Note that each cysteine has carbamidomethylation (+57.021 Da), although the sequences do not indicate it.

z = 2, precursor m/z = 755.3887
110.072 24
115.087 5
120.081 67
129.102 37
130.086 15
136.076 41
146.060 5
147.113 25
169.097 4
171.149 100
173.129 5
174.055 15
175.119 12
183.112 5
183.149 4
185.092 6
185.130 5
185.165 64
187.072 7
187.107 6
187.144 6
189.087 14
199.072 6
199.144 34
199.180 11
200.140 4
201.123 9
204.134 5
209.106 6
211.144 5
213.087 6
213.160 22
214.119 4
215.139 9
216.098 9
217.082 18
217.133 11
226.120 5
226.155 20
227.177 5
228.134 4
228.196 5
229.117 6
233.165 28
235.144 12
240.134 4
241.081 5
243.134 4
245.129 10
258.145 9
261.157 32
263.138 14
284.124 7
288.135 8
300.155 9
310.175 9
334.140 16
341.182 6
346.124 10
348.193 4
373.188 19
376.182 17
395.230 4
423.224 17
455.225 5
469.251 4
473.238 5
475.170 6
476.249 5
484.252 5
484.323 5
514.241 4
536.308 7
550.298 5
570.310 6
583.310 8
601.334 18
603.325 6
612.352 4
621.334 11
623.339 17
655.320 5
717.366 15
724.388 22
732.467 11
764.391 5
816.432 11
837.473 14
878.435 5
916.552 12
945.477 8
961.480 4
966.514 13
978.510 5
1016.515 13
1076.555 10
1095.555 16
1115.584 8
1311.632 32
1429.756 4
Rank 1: VVSEEELTSLFEK
Reliability: very strong, 99%
Molecular formula: C67H108N14O25 | Monoisotopic mass: 1508.7610 Da | Specificity: one end was not made by the enzyme | Order taken from the database: S3-E4, F11-E12
Identified fragments: 147.113 (y1); 423.224 (y3); 536.308 (y4); 623.339 (y5); 724.388 (y6); 837.473 (y7); 966.514 (y8); 1095.555 (y9); 1311.632 (y11); 199.144 (b2); 129.102 (y1-H2O); 130.086 (y1-NH3); 258.145 (y2-H2O); 171.149 (a2); 346.124 (SEE internal); 348.193 (SLF internal); 475.170 (SEEE internal); 120.081 (immonium F)

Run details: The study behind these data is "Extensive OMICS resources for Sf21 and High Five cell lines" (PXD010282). Species listed for the study: Spodoptera frugiperda and Trichoplusia ni. Recorded for this sample: strain: Sf21; material: cells; extract: tryptic peptides, high pH reversed-phase prefractionated; method: MaxQuant Andromeda peak list, HCD FTMS. Peptides were generated by digestion with trypsin. Fragment peaks have been charge-reduced to 1+ wherever their charge could be determined.